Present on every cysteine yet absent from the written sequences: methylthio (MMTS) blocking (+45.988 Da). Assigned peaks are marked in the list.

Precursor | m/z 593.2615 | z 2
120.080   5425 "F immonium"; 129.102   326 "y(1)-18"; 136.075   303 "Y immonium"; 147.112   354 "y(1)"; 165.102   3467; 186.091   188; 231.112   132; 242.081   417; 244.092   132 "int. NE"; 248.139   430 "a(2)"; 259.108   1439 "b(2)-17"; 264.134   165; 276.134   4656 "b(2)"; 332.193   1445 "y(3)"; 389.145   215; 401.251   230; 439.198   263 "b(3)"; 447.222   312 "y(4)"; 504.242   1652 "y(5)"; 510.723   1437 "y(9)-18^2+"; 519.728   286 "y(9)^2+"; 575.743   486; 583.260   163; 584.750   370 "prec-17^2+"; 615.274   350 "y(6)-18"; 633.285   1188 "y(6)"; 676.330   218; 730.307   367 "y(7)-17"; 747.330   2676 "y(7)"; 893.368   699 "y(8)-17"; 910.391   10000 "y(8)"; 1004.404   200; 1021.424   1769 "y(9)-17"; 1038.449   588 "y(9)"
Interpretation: FQYNEGDGQK [very strong]
PTMs: none | Calculated mass: 1184.5098 Da | Mass error: -1.2 ppm | Explained intensity: 86% | Backbone bonds with an ion: 8 of 9 | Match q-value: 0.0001 | Observed mass: 1184.508 Da

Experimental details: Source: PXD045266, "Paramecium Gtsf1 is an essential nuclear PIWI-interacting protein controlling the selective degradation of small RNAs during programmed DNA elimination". The analysed material came from Paramecium triaurelia. Sample details: strain: 51; material: whole cells; time: about 1.5 h before onset of autogamy; extract: anti-FLAG immunoprecipitation. Proteins were cut into peptides with trypsin. Acquired on LTQ Orbitrap Elite.